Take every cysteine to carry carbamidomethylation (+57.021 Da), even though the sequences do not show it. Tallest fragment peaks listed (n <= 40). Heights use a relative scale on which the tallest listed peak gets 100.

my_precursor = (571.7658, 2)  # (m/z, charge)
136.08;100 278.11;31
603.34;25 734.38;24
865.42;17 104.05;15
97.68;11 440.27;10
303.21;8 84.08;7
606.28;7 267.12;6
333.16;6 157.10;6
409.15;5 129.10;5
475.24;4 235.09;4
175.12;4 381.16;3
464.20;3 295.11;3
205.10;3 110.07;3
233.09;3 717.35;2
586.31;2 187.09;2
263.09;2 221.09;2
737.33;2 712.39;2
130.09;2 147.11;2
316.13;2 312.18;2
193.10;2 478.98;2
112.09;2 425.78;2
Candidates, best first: {"GGYMMYHRK": "99%"}
Mods: none | Formula: C50H75N15O12S2 | Monoisotopic mass: 1141.5161 Da | Precursor error: +0.8 ppm | Explained intensity: 83% | Backbone bonds with an ion: 6 of 8 | Observed mass: 1141.517 Da | Residues the ladder does not order: G1-Y3
Fragment assignments: y1+ = 147.11, y2+ = 303.21, y3+ = 440.27, y4+ = 603.34, y5+ = 734.38, y6+ = 865.42, b3+ = 278.11, b4+ = 409.15, y1-H2O+ = 129.10, y1-NH3+ = 130.09, y4-NH3+ = 586.31, y5-NH3+ = 717.35, a4+ = 381.16, GY-CO internal = 193.10, GY internal = 221.09, MM-CO internal = 235.09, MM internal = 263.09, YM-CO internal = 267.12, YM internal = 295.11, immonium K-NH3 = 84.08, immonium M = 104.05, immonium H = 110.07, immonium R-NH3 = 112.09, immonium Y = 136.08

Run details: The study's record names Leishmania tarentolae and Trypanosoma cruzi cruzi. Digestion: trypsin. These are HCD spectra acquired on Q Exactive.